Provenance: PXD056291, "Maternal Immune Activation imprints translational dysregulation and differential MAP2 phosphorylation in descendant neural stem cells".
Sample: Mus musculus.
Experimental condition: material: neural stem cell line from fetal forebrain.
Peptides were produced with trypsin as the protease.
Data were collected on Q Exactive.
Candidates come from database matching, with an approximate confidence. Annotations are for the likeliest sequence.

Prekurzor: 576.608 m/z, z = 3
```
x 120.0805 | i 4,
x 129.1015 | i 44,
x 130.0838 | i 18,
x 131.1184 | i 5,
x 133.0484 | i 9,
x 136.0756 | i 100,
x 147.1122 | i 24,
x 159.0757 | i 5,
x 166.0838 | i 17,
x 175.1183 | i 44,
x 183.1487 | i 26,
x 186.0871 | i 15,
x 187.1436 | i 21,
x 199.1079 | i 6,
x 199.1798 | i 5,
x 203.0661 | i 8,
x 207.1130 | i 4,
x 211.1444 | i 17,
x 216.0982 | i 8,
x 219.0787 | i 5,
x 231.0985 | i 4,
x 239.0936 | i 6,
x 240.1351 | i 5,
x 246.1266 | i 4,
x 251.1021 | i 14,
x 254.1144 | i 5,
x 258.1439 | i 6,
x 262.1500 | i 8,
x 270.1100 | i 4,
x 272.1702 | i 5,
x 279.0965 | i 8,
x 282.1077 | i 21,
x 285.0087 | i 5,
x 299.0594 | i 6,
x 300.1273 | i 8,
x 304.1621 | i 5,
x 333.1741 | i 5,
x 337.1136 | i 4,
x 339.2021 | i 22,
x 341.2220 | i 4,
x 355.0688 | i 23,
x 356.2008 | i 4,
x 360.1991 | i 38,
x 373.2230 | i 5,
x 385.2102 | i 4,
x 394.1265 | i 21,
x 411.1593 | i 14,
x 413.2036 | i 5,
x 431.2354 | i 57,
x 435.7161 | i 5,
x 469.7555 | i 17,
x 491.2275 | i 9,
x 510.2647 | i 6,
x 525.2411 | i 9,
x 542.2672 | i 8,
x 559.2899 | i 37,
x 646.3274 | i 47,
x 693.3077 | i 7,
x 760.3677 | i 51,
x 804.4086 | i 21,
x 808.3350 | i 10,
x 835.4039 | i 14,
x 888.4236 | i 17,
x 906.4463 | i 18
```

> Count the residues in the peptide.
The peptide has 17 residues.

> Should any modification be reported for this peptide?
Negative.

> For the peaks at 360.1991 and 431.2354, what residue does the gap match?
The gap amounts to 71.0363; the matching residue is alanine (A) at residue mass 71.0371.

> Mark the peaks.
ion	m/z
y1 +R	175.1183
y3 +GQ	360.1991
y4 +A	431.2354
y5 +Q	559.2899
y6 +S	646.3274
y7 +N	760.3677
y8 +Q	888.4236
b2 +DS	203.0661
b4 +PL	413.2036
y5-NH3	542.2672
y8-H2O²⁺	435.7161
b3-H2O	282.1077
a4	385.2102
QGGG internal	300.1273
PLQ internal	339.2021
PLQGGG internal	510.2647

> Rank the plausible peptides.
DSPLQGGGQQNSQAGQR, 99%

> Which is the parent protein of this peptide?
Mitogen-activated protein kinase kinase kinase kinase 4 (Map4k4, P97820), residues 628 to 644 (other genes whose proteins hold it: 1).

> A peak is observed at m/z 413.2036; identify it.
Ion b4 is the peak at m/z 413.2036: the first 4 residues (DSPL), charge 1+.